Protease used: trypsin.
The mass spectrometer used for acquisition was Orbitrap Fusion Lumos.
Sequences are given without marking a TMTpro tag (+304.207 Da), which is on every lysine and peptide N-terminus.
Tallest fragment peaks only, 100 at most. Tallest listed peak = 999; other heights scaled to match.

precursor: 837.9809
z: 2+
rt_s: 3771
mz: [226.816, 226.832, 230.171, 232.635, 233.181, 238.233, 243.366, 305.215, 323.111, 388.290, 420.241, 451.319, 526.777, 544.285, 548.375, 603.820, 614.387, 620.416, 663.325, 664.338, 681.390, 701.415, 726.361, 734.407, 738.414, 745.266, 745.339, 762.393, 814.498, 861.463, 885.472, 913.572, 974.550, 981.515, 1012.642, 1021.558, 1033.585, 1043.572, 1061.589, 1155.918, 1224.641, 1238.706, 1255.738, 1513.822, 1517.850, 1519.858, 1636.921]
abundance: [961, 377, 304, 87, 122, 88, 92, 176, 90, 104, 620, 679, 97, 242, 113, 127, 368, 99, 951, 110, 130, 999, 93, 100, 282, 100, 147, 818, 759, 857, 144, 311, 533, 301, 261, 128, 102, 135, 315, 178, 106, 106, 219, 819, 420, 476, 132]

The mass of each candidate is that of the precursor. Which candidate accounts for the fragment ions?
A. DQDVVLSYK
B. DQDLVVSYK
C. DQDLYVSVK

DQDVVLSYK, candidate A. The matched b and y ions number 14 for A, 10 for B and 6 for C.

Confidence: 99%
Assignments:
m/z 305.215: cleaved tag
m/z 420.241: b1+
m/z 451.319: y1+
m/z 614.387: y2+
m/z 663.325: b3+
m/z 701.415: y3+
m/z 762.393: b4+
m/z 814.498: y4+
m/z 861.463: b5+
m/z 913.572: y5+
m/z 974.550: b6+
m/z 1012.642: y6+
m/z 1033.585: a7+
m/z 1043.572: b7-H2O+
m/z 1061.589: b7+
m/z 1224.641: b8+
m/z 1238.706: y8-NH3+
m/z 1255.738: y8+